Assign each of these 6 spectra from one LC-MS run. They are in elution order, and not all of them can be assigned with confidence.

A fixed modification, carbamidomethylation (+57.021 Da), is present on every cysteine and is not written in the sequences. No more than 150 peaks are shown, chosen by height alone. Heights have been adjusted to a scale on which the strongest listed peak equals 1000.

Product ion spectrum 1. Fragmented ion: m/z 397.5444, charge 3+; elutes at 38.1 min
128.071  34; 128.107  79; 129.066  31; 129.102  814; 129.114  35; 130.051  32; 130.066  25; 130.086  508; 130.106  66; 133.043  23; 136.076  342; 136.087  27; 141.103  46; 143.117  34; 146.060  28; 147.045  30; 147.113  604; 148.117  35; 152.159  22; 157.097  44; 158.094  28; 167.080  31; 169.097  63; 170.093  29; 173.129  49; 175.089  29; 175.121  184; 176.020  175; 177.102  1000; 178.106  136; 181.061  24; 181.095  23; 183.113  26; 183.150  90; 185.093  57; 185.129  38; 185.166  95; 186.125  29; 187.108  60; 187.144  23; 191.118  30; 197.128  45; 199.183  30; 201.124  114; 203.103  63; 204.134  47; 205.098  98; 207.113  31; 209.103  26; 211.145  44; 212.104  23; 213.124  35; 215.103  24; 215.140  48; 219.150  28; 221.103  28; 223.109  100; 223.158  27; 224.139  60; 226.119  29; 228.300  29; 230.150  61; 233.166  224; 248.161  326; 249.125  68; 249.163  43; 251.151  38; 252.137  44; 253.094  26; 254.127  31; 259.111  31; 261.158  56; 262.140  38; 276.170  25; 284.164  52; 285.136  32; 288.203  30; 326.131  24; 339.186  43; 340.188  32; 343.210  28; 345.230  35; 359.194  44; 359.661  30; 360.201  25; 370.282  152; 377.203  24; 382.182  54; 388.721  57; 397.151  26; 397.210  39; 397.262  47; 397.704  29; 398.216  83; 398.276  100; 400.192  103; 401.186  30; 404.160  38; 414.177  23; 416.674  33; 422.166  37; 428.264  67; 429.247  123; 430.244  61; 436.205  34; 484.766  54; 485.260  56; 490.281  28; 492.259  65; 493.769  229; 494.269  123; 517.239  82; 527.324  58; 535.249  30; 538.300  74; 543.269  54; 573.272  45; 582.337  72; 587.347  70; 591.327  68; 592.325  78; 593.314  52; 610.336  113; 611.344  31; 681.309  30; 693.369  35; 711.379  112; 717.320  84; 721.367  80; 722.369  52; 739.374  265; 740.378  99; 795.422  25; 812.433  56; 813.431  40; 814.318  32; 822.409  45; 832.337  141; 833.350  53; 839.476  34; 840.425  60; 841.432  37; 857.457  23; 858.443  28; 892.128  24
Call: GFENRPLETK
Estimated probability: 80%
Close rivals: anything else (20%)
Peaks accounted for: 129.102 is y1-H2O, 129.114 is R immonium, 130.086 is y1-NH3, 147.113 is y1, 148.117 is y1 isotope, 177.102 is a2, 178.106 is a2 isotope, 205.098 is b2, 230.150 is y2-H2O, 248.161 is y2, 249.163 is y2 isotope, 340.188 is PLE internal, 359.194 is y3-H2O, 377.203 is y3, 382.182 is ENR-H2O internal, 400.192 is ENR internal, 429.247 is y7++, 484.766 is y8-H2O++, 485.260 is y8-NH3++, 493.769 is y8++, 494.269 is y8++ isotope, 587.347 is y5, 839.476 is y7-H2O

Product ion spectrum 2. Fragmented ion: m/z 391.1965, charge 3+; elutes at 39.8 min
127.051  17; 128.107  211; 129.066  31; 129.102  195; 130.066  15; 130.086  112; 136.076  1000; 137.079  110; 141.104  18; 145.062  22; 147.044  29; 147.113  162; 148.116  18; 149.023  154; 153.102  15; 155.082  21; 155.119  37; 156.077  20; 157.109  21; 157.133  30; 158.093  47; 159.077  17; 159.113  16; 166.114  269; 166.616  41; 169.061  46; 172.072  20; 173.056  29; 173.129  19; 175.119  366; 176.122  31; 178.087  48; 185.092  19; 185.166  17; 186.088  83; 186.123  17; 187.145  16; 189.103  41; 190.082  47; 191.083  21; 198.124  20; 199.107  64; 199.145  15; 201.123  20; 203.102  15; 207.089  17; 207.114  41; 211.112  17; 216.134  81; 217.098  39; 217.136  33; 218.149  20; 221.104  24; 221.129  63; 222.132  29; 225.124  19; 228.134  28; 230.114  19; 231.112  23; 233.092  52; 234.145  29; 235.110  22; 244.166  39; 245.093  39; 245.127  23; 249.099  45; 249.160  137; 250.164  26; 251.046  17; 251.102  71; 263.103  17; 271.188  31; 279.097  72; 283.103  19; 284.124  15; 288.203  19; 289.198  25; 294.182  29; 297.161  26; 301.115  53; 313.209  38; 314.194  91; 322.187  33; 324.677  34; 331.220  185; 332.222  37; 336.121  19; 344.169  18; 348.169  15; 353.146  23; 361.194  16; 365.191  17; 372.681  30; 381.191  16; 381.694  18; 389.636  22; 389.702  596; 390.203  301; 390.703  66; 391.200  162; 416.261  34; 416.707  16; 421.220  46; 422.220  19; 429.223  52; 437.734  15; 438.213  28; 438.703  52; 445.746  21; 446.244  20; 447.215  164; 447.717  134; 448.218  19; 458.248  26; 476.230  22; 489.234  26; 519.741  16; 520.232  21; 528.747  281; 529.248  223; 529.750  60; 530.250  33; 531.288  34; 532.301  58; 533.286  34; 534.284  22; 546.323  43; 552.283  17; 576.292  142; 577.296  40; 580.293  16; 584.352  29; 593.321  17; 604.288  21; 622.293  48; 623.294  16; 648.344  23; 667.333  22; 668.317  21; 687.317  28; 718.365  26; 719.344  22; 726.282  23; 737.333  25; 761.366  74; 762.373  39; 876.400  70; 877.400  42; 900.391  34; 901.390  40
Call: none found

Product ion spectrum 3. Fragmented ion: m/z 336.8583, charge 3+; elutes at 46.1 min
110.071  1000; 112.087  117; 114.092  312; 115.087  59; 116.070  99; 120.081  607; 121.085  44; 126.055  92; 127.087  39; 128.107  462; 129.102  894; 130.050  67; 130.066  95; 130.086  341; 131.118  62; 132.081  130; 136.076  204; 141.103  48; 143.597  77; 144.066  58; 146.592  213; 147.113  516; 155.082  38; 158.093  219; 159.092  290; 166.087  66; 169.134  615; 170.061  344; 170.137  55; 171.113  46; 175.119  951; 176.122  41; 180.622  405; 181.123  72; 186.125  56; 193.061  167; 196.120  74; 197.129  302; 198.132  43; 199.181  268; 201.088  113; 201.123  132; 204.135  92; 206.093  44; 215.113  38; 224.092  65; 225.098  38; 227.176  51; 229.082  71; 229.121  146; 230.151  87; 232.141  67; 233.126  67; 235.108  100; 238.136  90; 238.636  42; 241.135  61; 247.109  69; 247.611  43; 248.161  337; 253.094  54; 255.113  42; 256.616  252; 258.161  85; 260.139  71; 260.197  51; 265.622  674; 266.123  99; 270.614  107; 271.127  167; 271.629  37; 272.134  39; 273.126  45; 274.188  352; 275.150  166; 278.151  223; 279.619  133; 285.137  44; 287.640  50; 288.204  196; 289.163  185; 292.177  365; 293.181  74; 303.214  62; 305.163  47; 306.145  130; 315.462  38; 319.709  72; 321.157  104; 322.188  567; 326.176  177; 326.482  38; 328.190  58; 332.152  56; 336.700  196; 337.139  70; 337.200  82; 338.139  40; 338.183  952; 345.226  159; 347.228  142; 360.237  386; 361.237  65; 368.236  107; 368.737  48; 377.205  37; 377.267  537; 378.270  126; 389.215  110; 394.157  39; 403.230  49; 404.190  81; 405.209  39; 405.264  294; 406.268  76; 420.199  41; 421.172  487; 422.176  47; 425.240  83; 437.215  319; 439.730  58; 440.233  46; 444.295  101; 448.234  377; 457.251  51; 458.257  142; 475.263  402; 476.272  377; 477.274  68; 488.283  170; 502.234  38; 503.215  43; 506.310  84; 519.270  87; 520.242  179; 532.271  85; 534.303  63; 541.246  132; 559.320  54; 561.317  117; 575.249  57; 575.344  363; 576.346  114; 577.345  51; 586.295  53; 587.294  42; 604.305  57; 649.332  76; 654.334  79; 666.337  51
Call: LQLLHDNR
Estimated probability: 90%
Order not shown by the fragments: L1-L3
Peaks accounted for: 110.071 is H immonium, 112.087 is R-NH3 immonium, 158.093 is y1-NH3, 175.119 is y1, 176.122 is y1 isotope, 271.127 is y4++, 271.629 is y4++ isotope, 272.134 is y2-NH3, 289.163 is y2, 404.190 is y3, 439.730 is y7-NH3++, 440.233 is y7-NH3++ isotope, 541.246 is y4, 654.334 is y5

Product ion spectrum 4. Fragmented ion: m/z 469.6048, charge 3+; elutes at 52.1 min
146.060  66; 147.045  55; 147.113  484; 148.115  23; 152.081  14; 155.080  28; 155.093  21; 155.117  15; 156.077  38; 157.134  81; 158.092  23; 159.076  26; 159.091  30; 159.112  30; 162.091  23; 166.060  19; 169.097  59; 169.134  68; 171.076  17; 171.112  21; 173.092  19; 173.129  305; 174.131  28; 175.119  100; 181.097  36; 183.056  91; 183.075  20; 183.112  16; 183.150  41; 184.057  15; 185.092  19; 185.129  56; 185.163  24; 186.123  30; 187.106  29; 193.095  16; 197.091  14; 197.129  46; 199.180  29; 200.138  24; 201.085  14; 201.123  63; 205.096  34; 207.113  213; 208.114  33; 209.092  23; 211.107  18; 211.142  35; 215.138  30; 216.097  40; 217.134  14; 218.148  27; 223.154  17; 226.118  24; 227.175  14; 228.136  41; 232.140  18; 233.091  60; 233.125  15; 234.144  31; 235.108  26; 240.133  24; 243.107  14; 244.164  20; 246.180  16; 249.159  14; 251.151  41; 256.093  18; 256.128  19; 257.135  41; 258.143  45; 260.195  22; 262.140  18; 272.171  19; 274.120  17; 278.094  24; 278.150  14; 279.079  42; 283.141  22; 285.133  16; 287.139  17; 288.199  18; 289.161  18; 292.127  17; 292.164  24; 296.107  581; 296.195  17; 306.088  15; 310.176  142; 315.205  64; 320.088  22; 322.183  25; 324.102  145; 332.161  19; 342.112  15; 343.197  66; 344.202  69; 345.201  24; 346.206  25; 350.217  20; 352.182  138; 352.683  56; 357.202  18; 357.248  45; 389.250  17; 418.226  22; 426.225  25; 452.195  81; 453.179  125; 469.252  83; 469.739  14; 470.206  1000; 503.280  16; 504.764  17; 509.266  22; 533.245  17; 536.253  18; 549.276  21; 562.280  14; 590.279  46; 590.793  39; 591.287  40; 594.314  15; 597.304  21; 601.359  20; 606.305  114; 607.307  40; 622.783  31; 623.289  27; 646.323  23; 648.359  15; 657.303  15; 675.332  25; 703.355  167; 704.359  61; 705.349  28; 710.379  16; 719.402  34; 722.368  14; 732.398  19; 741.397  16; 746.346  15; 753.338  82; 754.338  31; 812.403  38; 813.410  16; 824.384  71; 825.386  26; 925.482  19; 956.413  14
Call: unknown

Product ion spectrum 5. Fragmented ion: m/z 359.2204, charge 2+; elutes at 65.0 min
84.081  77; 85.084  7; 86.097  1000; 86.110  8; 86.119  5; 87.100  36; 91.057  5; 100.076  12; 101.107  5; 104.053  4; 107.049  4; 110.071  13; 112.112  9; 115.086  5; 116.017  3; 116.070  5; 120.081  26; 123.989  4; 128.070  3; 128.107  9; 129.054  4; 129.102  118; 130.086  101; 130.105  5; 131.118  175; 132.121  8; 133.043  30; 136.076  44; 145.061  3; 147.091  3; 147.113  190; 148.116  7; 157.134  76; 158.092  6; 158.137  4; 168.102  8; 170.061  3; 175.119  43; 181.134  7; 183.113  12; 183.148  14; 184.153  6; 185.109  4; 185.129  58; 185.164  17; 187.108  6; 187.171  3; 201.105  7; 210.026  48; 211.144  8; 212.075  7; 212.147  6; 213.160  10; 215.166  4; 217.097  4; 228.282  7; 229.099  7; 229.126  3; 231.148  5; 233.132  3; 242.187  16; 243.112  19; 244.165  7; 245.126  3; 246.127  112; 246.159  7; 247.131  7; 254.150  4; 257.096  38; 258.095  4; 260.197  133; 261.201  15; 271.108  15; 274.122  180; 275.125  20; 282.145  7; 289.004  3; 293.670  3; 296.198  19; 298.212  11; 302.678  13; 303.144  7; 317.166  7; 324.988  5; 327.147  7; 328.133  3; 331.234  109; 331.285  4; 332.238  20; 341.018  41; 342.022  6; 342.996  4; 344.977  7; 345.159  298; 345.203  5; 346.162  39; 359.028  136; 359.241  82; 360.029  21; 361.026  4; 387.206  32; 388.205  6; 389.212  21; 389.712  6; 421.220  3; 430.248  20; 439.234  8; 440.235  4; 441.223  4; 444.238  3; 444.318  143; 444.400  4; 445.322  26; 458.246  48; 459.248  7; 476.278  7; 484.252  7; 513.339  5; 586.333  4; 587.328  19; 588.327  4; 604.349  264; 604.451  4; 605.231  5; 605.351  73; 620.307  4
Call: MAAIALK
Estimated probability: 50%
Close rivals: anything else (50%)
Peaks accounted for: 84.081 is K-NH3 immonium, 85.084 is K-NH3 immonium isotope, 86.097 is L/I immonium, 87.100 is L/I immonium isotope, 101.107 is K immonium, 104.053 is M immonium, 129.102 is y1-H2O, 130.086 is y1-NH3, 130.105 is y1-H2O isotope, 147.113 is y1, 148.116 is y1 isotope, 157.134 is AI-CO internal, 158.137 is AI-CO internal isotope, 185.129 is AI internal, 242.187 is y2-H2O, 246.127 is a3, 247.131 is a3 isotope, 260.197 is y2, 261.201 is y2 isotope, 274.122 is b3, 275.125 is b3 isotope, 298.212 is IAL internal, 331.234 is y3, 332.238 is y3 isotope, 387.206 is b4, 430.248 is a5, 444.318 is y4, 445.322 is y4 isotope, 458.246 is b5, 459.248 is b5 isotope

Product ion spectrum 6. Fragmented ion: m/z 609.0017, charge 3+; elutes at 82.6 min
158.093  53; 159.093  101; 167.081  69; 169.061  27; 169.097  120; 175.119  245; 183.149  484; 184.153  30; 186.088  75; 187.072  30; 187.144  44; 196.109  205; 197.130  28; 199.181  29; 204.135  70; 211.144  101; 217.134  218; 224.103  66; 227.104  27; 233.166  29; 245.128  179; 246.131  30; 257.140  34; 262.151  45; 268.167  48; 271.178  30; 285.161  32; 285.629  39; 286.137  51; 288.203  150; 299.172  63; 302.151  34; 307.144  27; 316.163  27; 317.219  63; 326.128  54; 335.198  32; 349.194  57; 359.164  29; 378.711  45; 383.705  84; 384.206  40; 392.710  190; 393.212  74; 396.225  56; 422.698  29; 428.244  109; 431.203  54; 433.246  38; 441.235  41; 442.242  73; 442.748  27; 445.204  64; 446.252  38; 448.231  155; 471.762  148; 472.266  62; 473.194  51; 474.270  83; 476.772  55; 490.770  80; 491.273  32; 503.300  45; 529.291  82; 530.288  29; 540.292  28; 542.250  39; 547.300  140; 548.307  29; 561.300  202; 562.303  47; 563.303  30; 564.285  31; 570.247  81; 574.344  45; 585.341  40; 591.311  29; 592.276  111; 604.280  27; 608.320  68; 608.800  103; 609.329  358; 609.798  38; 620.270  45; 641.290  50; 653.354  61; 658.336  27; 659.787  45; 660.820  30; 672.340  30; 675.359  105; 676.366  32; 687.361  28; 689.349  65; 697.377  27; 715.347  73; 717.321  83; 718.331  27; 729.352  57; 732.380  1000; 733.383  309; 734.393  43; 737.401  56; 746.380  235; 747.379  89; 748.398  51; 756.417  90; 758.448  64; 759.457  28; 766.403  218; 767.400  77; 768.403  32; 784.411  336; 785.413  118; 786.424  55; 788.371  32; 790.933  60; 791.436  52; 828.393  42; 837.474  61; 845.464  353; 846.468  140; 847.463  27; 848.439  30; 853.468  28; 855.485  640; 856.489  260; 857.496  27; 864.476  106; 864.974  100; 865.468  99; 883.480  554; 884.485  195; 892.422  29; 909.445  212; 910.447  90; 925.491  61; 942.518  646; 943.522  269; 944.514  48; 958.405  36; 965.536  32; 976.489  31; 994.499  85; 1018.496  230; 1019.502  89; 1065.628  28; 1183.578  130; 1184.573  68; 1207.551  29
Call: unassigned

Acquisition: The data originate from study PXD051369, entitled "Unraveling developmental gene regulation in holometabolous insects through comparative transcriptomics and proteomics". Taxonomy: Bombyx mori. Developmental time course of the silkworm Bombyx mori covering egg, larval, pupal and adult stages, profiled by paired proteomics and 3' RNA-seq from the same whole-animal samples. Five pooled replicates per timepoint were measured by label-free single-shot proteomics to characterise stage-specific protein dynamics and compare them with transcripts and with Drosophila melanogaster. Conditions of this sample: material: whole animal; time: egg, freshly laid (white); stage: egg. The digestion used trypsin. Acquisition: HCD on Orbitrap Exploris 480.